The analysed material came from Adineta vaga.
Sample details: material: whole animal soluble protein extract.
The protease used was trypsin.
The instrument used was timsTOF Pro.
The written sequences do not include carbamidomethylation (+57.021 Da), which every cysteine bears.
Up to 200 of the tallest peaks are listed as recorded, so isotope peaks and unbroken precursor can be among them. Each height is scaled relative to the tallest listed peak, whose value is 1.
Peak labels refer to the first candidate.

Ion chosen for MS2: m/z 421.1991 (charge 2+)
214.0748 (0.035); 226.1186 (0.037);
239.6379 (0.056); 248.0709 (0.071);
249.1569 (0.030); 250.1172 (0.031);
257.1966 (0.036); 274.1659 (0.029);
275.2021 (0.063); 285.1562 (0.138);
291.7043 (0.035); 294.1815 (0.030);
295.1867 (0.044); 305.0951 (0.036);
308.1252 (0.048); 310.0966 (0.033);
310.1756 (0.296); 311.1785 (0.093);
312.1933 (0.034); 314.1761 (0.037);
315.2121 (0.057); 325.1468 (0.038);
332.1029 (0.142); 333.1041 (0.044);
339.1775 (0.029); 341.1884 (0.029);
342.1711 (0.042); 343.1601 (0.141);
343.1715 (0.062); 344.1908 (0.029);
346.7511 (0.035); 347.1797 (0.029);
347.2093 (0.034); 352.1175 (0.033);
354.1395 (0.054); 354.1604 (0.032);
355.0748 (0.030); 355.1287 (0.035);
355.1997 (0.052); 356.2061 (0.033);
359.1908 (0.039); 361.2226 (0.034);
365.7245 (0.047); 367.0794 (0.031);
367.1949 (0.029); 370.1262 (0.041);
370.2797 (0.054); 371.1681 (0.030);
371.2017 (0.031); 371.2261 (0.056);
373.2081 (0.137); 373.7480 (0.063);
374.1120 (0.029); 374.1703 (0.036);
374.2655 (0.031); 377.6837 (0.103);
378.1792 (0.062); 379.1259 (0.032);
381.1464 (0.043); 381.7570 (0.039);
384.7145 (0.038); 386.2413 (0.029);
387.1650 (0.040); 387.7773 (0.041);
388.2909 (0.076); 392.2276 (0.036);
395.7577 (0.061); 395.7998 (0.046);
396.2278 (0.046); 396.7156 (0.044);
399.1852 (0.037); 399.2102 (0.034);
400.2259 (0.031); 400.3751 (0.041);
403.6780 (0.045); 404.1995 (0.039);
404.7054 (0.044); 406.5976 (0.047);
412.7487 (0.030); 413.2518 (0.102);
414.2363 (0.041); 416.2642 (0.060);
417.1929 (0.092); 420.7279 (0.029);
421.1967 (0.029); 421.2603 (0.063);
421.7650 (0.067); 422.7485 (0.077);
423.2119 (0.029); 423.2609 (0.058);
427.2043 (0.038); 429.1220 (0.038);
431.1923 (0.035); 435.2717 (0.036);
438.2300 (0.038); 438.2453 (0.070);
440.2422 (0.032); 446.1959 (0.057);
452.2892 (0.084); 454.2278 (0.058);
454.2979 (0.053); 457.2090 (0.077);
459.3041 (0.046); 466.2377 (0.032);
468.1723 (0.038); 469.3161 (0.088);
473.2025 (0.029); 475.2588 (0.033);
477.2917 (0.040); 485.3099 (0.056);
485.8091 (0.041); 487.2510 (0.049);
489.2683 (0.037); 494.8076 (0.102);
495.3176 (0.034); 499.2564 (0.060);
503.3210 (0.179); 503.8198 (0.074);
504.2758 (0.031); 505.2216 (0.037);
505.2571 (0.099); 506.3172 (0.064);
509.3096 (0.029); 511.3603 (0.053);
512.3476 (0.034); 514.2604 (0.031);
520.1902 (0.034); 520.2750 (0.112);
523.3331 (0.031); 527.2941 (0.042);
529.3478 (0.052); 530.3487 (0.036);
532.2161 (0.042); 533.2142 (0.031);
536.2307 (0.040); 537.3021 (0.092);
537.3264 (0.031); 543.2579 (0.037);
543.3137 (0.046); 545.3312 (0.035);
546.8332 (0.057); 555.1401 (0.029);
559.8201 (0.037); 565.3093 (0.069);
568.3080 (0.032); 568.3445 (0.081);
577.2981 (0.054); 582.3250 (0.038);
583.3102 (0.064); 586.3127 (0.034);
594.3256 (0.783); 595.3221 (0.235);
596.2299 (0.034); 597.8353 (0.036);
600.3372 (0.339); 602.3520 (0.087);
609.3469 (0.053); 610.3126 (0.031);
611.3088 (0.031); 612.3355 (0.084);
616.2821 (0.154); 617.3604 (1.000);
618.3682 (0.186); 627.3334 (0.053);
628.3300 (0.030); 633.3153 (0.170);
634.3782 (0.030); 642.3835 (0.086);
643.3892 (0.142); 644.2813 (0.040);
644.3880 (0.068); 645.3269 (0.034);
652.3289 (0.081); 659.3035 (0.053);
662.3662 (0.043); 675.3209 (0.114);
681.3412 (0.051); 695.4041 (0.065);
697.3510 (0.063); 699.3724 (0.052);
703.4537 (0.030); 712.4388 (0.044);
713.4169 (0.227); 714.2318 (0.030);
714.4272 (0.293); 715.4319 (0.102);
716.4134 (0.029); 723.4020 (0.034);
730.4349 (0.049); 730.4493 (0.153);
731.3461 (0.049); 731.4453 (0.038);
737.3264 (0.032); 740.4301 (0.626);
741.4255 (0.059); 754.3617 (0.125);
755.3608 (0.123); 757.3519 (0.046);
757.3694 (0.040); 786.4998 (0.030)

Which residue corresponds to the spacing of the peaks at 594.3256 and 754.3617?
For a gap of 160.0361, the match is cysteine (C) with carbamidomethylation, with residue mass 160.0306.

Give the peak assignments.
310.18 -> y2, 423.26 -> y3, 537.30 -> y4, 594.33 -> y5, 754.36 -> y6, 377.68 -> y6 2+, 248.07 -> b2, 305.10 -> b3, 532.22 -> b5, 520.28 -> y4-NH3, 577.30 -> y5-NH3, 737.33 -> y6-NH3, 421.20 -> precursor 2+, 311.18 -> y2 isotope, 755.36 -> y6 isotope

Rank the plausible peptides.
{"SCGNIYK": "high"}

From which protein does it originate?
Dynein beta chain, ciliary (EDS130_LOCUS5098, A0A813T3S5, Adineta ricciae), residues 1922 to 1928 (other genes whose proteins hold it: 8).